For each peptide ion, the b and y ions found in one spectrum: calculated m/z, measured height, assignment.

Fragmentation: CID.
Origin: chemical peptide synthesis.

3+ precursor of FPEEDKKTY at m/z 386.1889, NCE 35
x=182.0812 y=0.69 [y1]
x=206.1155 y=0.01 [y3++]
x=245.1284 y=1.51 [b2]
x=270.1630 y=4.99 [y4++]
x=283.1288 y=1.22 [y2]
x=327.6765 y=15.77 [y5++]
x=373.6714 y=0.20 [b6++]
x=374.1711 y=2.28 [b3]
x=392.1978 y=0.25 [y6++]
x=411.2238 y=0.81 [y3]
x=437.7189 y=0.95 [b7++]
x=456.7191 y=9.17 [y7++]
x=488.2427 y=1.78 [b8++]
x=503.2137 y=4.17 [b4]
x=505.2455 y=100.00 [y8++]
x=539.3188 y=0.88 [y4]
x=618.2406 y=2.46 [b5]
x=654.3457 y=0.28 [y5]
x=746.3356 y=0.14 [b6]
x=783.3883 y=0.89 [y6]
x=874.4305 y=0.02 [b7]
x=912.4309 y=0.06 [y7]

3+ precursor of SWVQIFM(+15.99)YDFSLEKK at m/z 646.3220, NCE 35
x=259.1708 y=0.03 [y4++]
x=274.1186 y=11.29 [b2]
x=275.2078 y=1.80 [y2]
x=373.1870 y=2.80 [b3]
x=376.2211 y=0.27 [y6++]
x=404.2504 y=0.22 [y3]
x=501.2456 y=0.88 [b4]
x=515.2662 y=0.95 [y8++]
x=517.3344 y=0.35 [y4]
x=588.7839 y=0.96 [y9++]
x=604.3665 y=0.77 [y5]
x=614.3297 y=2.48 [b5]
x=662.3181 y=7.95 [y10++]
x=718.8602 y=8.69 [y11++]
x=751.4349 y=1.01 [y6]
x=761.3981 y=0.33 [b6]
x=782.8895 y=31.35 [y12++]
x=832.4236 y=100.00 [y13++]
x=866.4618 y=0.46 [y7]
x=895.9266 y=0.25 [b14++]
x=908.4335 y=0.24 [b7]
x=1029.5251 y=0.35 [y8]
x=1176.5605 y=0.04 [y9]
x=1186.5238 y=0.14 [b9]
x=1323.6289 y=0.16 [y10]
x=1333.5922 y=0.02 [b10]
x=1420.6241 y=0.05 [b11]
x=1436.7130 y=0.05 [y11]
x=1662.7509 y=0.05 [b13]

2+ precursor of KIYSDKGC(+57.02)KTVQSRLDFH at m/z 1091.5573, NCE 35
x=405.2496 y=2.97 [b3]
x=418.1721 y=2.18 [y3]
x=492.2816 y=1.51 [b4]
x=531.2562 y=1.23 [y4]
x=540.7789 y=2.00 [b9++]
x=591.3028 y=0.65 [b10++]
x=607.3086 y=28.15 [b5]
x=687.3573 y=4.81 [y5]
x=724.3592 y=0.93 [y12++]
x=735.4036 y=18.40 [b6]
x=748.3823 y=1.63 [b13++]
x=774.3893 y=9.28 [y6]
x=788.4067 y=18.23 [y13++]
x=792.4250 y=1.30 [b7]
x=826.4329 y=1.20 [b14++]
x=845.9201 y=4.01 [y14++]
x=882.9749 y=1.49 [b15++]
x=889.4362 y=2.91 [y15++]
x=902.4479 y=16.20 [y7]
x=940.4883 y=100.00 [b16++]
x=952.4557 y=7.50 [b8]
x=970.9678 y=22.28 [y16++]
x=1001.5163 y=8.82 [y8]
x=1014.0226 y=72.12 [b17++]
x=1027.5099 y=57.28 [y17++]
x=1080.5507 y=7.42 [b9]
x=1102.5640 y=8.29 [y9]
x=1181.5983 y=1.98 [b10]
x=1230.6589 y=7.16 [y10]
x=1280.6667 y=7.53 [b11]
x=1390.6896 y=5.40 [y11]
x=1408.7253 y=7.42 [b12]
x=1447.7111 y=21.14 [y12]
x=1575.8060 y=36.47 [y13]
x=1651.8584 y=3.08 [b14]
x=1690.8330 y=2.84 [y14]
x=1764.9425 y=3.63 [b15]
x=1777.8650 y=4.95 [y15]
x=1879.9695 y=9.44 [b16]
x=1940.9283 y=1.49 [y16]

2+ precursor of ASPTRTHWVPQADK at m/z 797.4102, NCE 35
x=256.1292 y=0.38 [b3]
x=262.1397 y=1.31 [y2]
x=333.1768 y=5.79 [y3]
x=357.1768 y=0.20 [b4]
x=376.1959 y=0.53 [b7++]
x=422.2216 y=0.34 [y7++]
x=461.2354 y=1.25 [y4]
x=469.2356 y=0.60 [b8++]
x=513.2780 y=1.71 [b5]
x=518.7698 y=0.43 [b9++]
x=541.2749 y=3.41 [y9++]
x=558.2882 y=68.75 [y5]
x=567.2961 y=0.44 [b10++]
x=614.3256 y=1.07 [b6]
x=619.3254 y=1.53 [y10++]
x=631.3254 y=2.85 [b11++]
x=657.3566 y=11.36 [y6]
x=666.8440 y=4.27 [b12++]
x=718.3757 y=11.16 [y12++]
x=724.3575 y=26.39 [b13++]
x=751.3846 y=9.25 [b7]
x=761.8917 y=2.86 [y13++]
x=843.4359 y=5.00 [y7]
x=937.4639 y=16.03 [b8]
x=980.4948 y=2.29 [y8]
x=1036.5323 y=100.00 [b9]
x=1081.5425 y=2.63 [y9]
x=1133.5851 y=0.95 [b10]
x=1237.6437 y=0.14 [y10]
x=1261.6437 y=3.19 [b11]
x=1332.6808 y=1.45 [b12]
x=1338.6913 y=0.14 [y11]
x=1435.7440 y=0.54 [y12]
x=1447.7076 y=0.99 [b13]

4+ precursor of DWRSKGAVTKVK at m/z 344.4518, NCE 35
x=123.5942 y=2.13 [y2++]
x=125.4302 y=0.82 [y3+++]
x=147.1128 y=57.76 [y1]
x=159.1128 y=8.07 [y4+++]
x=187.6417 y=15.05 [y3++]
x=192.1356 y=2.29 [y5+++]
x=225.1187 y=4.95 [b5+++]
x=229.6110 y=33.47 [b3++]
x=238.1656 y=35.25 [y4++]
x=244.1259 y=7.97 [b6+++]
x=246.1812 y=77.69 [y2]
x=267.8049 y=5.83 [b7+++]
x=273.1270 y=6.97 [b4++]
x=277.5201 y=8.87 [y8+++]
x=287.6998 y=30.10 [y5++]
x=302.1135 y=31.96 [b2]
x=323.2183 y=58.20 [y6++]
x=334.5103 y=10.34 [b9+++]
x=337.1745 y=9.85 [b5++]
x=351.7291 y=34.16 [y7++]
x=358.5645 y=89.36 [y10+++]
x=365.6852 y=26.66 [b6++]
x=374.2762 y=61.47 [y3]
x=401.2037 y=60.99 [b7++]
x=410.2314 y=100.00 [b11+++]
x=415.7766 y=47.14 [y8++]
x=420.5909 y=94.97 [y11+++]
x=450.7379 y=74.32 [b8++]
x=458.2146 y=43.58 [b3]
x=459.2926 y=38.23 [y9++]
x=475.3239 y=95.75 [y4]
x=501.2618 y=28.49 [b9++]
x=537.3431 y=3.99 [y10++]
x=545.2466 y=14.88 [b4]
x=565.3093 y=27.20 [b10++]
x=574.3923 y=32.03 [y5]
x=630.3828 y=0.25 [y11++]
x=645.4294 y=1.26 [y6]
x=673.3416 y=8.95 [b5]
x=702.4509 y=2.13 [y7]
x=730.3631 y=1.08 [b6]
x=900.4686 y=0.27 [b8]

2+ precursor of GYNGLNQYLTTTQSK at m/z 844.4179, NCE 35
x=335.1350 y=2.12 [b3]
x=362.2034 y=7.70 [y3]
x=389.7189 y=0.38 [y7++]
x=392.1565 y=2.80 [b4]
x=463.2511 y=28.00 [y4]
x=471.2505 y=0.22 [y8++]
x=505.2405 y=9.74 [b5]
x=564.2988 y=43.87 [y5]
x=592.3013 y=1.48 [y10++]
x=619.2834 y=4.46 [b6]
x=665.3464 y=100.00 [y6]
x=677.3541 y=2.82 [y12++]
x=734.3755 y=52.29 [y13++]
x=747.3420 y=13.39 [b7]
x=778.4305 y=56.74 [y7]
x=815.9072 y=9.68 [y14++]
x=910.4053 y=9.69 [b8]
x=941.4938 y=61.82 [y8]
x=1023.4894 y=23.46 [b9]
x=1069.5524 y=36.43 [y9]
x=1124.5371 y=13.32 [b10]
x=1183.5953 y=91.50 [y10]
x=1225.5848 y=10.86 [b11]
x=1296.6794 y=7.95 [y11]
x=1326.6324 y=5.21 [b12]
x=1353.7009 y=25.17 [y12]
x=1454.6910 y=8.22 [b13]
x=1467.7438 y=1.35 [y13]
x=1541.7230 y=3.91 [b14]

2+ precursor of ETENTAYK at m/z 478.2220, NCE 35
x=147.1128 y=32.23 [y1]
x=231.0975 y=3.54 [b2]
x=310.1761 y=100.00 [y2]
x=360.1401 y=3.42 [b3]
x=363.1768 y=34.91 [y6++]
x=381.2133 y=70.31 [y3]
x=413.7007 y=13.44 [y7++]
x=474.1831 y=0.32 [b4]
x=482.2609 y=5.08 [y4]
x=575.2308 y=3.71 [b5]
x=596.3038 y=57.96 [y5]
x=646.2679 y=11.96 [b6]
x=725.3464 y=17.86 [y6]
x=809.3312 y=16.08 [b7]
x=826.3941 y=5.08 [y7]

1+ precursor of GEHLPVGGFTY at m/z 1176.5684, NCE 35
x=430.1973 y=5.86 [y3]
x=437.2143 y=6.38 [b4]
x=487.2187 y=0.31 [y4]
x=534.2671 y=1.07 [b5]
x=544.2402 y=1.69 [y5]
x=633.3355 y=8.78 [b6]
x=643.3086 y=0.72 [y6]
x=690.3569 y=4.26 [b7]
x=740.3614 y=100.00 [y7]
x=747.3784 y=5.55 [b8]
x=853.4454 y=18.35 [y8]
x=894.4468 y=26.59 [b9]
x=990.5043 y=17.80 [y9]
x=995.4945 y=18.19 [b10]
x=1119.5470 y=0.42 [y10]

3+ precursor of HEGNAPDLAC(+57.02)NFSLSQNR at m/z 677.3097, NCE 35
x=209.1139 y=0.10 [y3++]
x=252.6299 y=0.24 [y4++]
x=255.1088 y=0.57 [b5++]
x=267.1088 y=0.82 [b2]
x=289.1619 y=15.77 [y2]
x=303.6352 y=0.52 [b6++]
x=309.1719 y=0.60 [y5++]
x=324.1302 y=0.56 [b3]
x=352.6879 y=1.25 [y6++]
x=361.1486 y=1.54 [b7++]
x=417.2205 y=28.93 [y3]
x=417.6907 y=28.93 [b8++]
x=426.2221 y=5.70 [y7++]
x=438.1732 y=1.81 [b4]
x=453.2092 y=17.14 [b9++]
x=483.2436 y=5.99 [y8++]
x=504.2525 y=91.99 [y4]
x=509.2103 y=13.26 [b5]
x=533.2245 y=16.39 [b10++]
x=563.2589 y=19.03 [y9++]
x=590.2460 y=25.46 [b11++]
x=598.7775 y=10.08 [y10++]
x=606.2631 y=3.21 [b6]
x=617.3365 y=37.16 [y5]
x=655.3195 y=37.65 [y11++]
x=663.7802 y=100.00 [b12++]
x=704.3686 y=82.13 [y6]
x=707.2962 y=34.74 [b13++]
x=721.2900 y=13.39 [b7]
x=761.3594 y=12.08 [y13++]
x=763.8383 y=96.63 [b14++]
x=796.8779 y=10.57 [y14++]
x=807.3543 y=38.06 [b15++]
x=834.3741 y=14.79 [b8]
x=851.4370 y=17.81 [y7]
x=853.8994 y=10.30 [y15++]
x=882.4101 y=1.81 [y16++]
x=905.4112 y=25.78 [b9]
x=946.9314 y=0.59 [y17++]
x=965.4799 y=15.06 [y8]
x=1065.4418 y=7.12 [b10]
x=1125.5106 y=13.71 [y9]
x=1179.4847 y=5.79 [b11]
x=1196.5477 y=2.27 [y10]
x=1309.6317 y=0.38 [y11]
x=1326.5531 y=2.62 [b12]
x=1413.5852 y=0.48 [b13]
x=1424.6587 y=0.13 [y12]
x=1526.6693 y=0.28 [b14]

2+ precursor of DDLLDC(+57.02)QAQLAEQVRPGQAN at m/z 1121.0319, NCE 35
x=332.1565 y=0.22 [y3]
x=344.1452 y=2.12 [b3]
x=457.2293 y=2.76 [b4]
x=486.2307 y=45.48 [y5]
x=535.2729 y=0.23 [y10++]
x=572.2562 y=4.36 [b5]
x=642.3318 y=100.00 [y6]
x=655.8442 y=1.36 [y12++]
x=691.3628 y=1.44 [y13++]
x=732.2869 y=2.49 [b6]
x=741.4002 y=20.53 [y7]
x=755.3920 y=0.61 [y14++]
x=860.3455 y=7.32 [b7]
x=869.4588 y=46.14 [y8]
x=878.4202 y=1.27 [b15++]
x=931.3826 y=19.01 [b8]
x=998.5014 y=59.77 [y9]
x=1006.0049 y=2.70 [y18++]
x=1055.0051 y=17.55 [b19++]
x=1059.4412 y=22.39 [b9]
x=1069.5385 y=44.85 [y10]
x=1172.5253 y=28.22 [b10]
x=1182.6226 y=27.66 [y11]
x=1243.5624 y=29.91 [b11]
x=1310.6812 y=10.77 [y12]
x=1372.6050 y=26.03 [b12]
x=1381.7183 y=7.90 [y13]
x=1500.6635 y=13.88 [b13]
x=1509.7769 y=2.58 [y14]
x=1599.7319 y=60.11 [b14]
x=1669.8075 y=2.75 [y15]
x=1755.8330 y=66.02 [b15]
x=1784.8345 y=0.35 [y16]
x=1909.9072 y=0.31 [b17]

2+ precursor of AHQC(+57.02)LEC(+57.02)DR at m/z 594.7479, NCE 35
x=175.1190 y=8.84 [y1]
x=209.1033 y=33.96 [b2]
x=249.0999 y=4.18 [b4++]
x=290.1132 y=1.47 [y4++]
x=290.1459 y=1.47 [y2]
x=337.1619 y=18.58 [b3]
x=450.1765 y=21.35 [y3]
x=450.1786 y=21.35 [b7++]
x=490.6999 y=6.56 [y7++]
x=497.1925 y=11.59 [b4]
x=507.6920 y=11.06 [b8++]
x=559.2293 y=66.31 [y8++]
x=579.2191 y=39.16 [y4]
x=610.2766 y=7.68 [b5]
x=692.3032 y=25.61 [y5]
x=739.3192 y=18.95 [b6]
x=852.3339 y=40.72 [y6]
x=899.3499 y=1.81 [b7]
x=980.3925 y=100.00 [y7]
x=1014.3768 y=24.04 [b8]

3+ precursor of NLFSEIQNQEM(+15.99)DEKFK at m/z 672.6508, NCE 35
x=228.1343 y=3.30 [b2]
x=276.1630 y=0.04 [y4++]
x=294.1812 y=0.07 [y2]
x=333.6765 y=0.05 [y5++]
x=375.2027 y=3.79 [b3]
x=407.1942 y=0.10 [y6++]
x=422.2762 y=0.07 [y3]
x=462.2347 y=0.59 [b4]
x=471.7155 y=0.16 [y7++]
x=551.3188 y=0.17 [y4]
x=591.2773 y=0.63 [b5]
x=592.7662 y=1.67 [y9++]
x=656.7955 y=3.20 [y10++]
x=666.3457 y=0.57 [y5]
x=704.3614 y=0.36 [b6]
x=713.3376 y=4.64 [y11++]
x=777.8589 y=2.27 [y12++]
x=813.3811 y=0.25 [y6]
x=821.3749 y=28.49 [y13++]
x=832.4199 y=0.22 [b7]
x=861.8856 y=0.08 [b14++]
x=894.9091 y=100.00 [y14++]
x=942.4237 y=0.06 [y7]
x=946.4629 y=0.03 [b8]
x=951.4511 y=0.73 [y15++]
x=1070.4823 y=0.02 [y8]
x=1074.5215 y=0.06 [b9]
x=1184.5253 y=0.04 [y9]
x=1312.5837 y=0.03 [y10]
x=1350.5995 y=0.01 [b11]
x=1594.6689 y=0.02 [b13]

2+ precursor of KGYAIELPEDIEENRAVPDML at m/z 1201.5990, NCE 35
x=349.1870 y=0.33 [b3]
x=378.1693 y=0.22 [y3]
x=420.2242 y=2.82 [b4]
x=475.2221 y=7.92 [y4]
x=533.3082 y=9.10 [b5]
x=574.2905 y=2.01 [y5]
x=587.2820 y=0.72 [y10++]
x=615.3243 y=0.69 [b11++]
x=645.3276 y=2.02 [y6]
x=662.3508 y=11.53 [b6]
x=701.3376 y=0.55 [y12++]
x=744.3668 y=0.35 [b13++]
x=775.4349 y=35.52 [b7]
x=801.3883 y=2.73 [b14++]
x=801.4287 y=2.73 [y7]
x=814.3853 y=1.13 [y14++]
x=872.4876 y=2.44 [b8]
x=879.4388 y=2.61 [b15++]
x=914.9574 y=4.15 [b16++]
x=915.4717 y=15.84 [y8]
x=935.4485 y=0.82 [y16++]
x=964.4916 y=72.17 [b17++]
x=991.9906 y=0.88 [y17++]
x=1001.5302 y=6.79 [b9]
x=1013.0180 y=2.80 [b18++]
x=1027.5092 y=2.90 [y18++]
x=1044.5143 y=9.07 [y9]
x=1070.5315 y=88.77 [b19++]
x=1109.0408 y=1.43 [y19++]
x=1116.5571 y=24.08 [b10]
x=1136.0518 y=19.38 [b20++]
x=1137.5515 y=11.51 [y20++]
x=1173.5569 y=16.11 [y10]
x=1229.6412 y=4.11 [b11]
x=1286.6409 y=29.74 [y11]
x=1358.6838 y=5.78 [b12]
x=1401.6678 y=9.45 [y12]
x=1487.7264 y=6.67 [b13]
x=1530.7104 y=2.04 [y13]
x=1601.7693 y=0.82 [b14]
x=1627.7632 y=100.00 [y14]
x=1740.8473 y=22.29 [y15]
x=1757.8705 y=1.60 [b15]
x=1828.9076 y=1.95 [b16]
x=1869.8899 y=14.18 [y16]
x=1927.9760 y=13.81 [b17]
x=1982.9739 y=4.40 [y17]

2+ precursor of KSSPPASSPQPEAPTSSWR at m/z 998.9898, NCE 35
x=303.1663 y=0.15 [b3]
x=361.1983 y=1.01 [y2]
x=400.2191 y=0.37 [b4]
x=420.2165 y=0.15 [b9++]
x=448.2303 y=1.19 [y3]
x=484.2458 y=0.24 [b10++]
x=497.2718 y=0.07 [b5]
x=535.2623 y=1.69 [y4]
x=568.3090 y=2.23 [b6]
x=579.7805 y=0.20 [y10++]
x=597.2935 y=0.15 [b12++]
x=628.3069 y=0.57 [y11++]
x=636.3100 y=0.76 [y5]
x=655.3409 y=3.15 [b7]
x=681.3384 y=0.30 [b14++]
x=715.3389 y=0.97 [y13++]
x=733.3628 y=21.20 [y6]
x=742.3730 y=5.36 [b8]
x=750.8575 y=0.09 [y14++]
x=799.3839 y=3.69 [y15++]
x=804.3999 y=17.79 [y7]
x=839.4258 y=5.56 [b9]
x=847.9103 y=100.00 [y16++]
x=891.4263 y=13.32 [y17++]
x=933.4424 y=1.95 [y8]
x=934.9423 y=6.76 [y18++]
x=967.4843 y=11.54 [b10]
x=1030.4952 y=34.57 [y9]
x=1064.5371 y=0.42 [b11]
x=1158.5538 y=2.40 [y10]
x=1193.5797 y=8.52 [b12]
x=1255.6066 y=44.43 [y11]
x=1264.6168 y=8.56 [b13]
x=1342.6385 y=17.29 [y12]
x=1361.6696 y=0.23 [b14]
x=1429.6707 y=10.22 [y13]
x=1462.7173 y=0.55 [b15]
x=1500.7078 y=2.33 [y14]
x=1549.7493 y=0.72 [b16]
x=1597.7605 y=6.71 [y15]
x=1636.7812 y=0.62 [b17]
x=1694.8132 y=4.00 [y16]
x=1781.8453 y=1.00 [y17]
x=1822.8606 y=1.49 [b18]
x=1868.8773 y=0.77 [y18]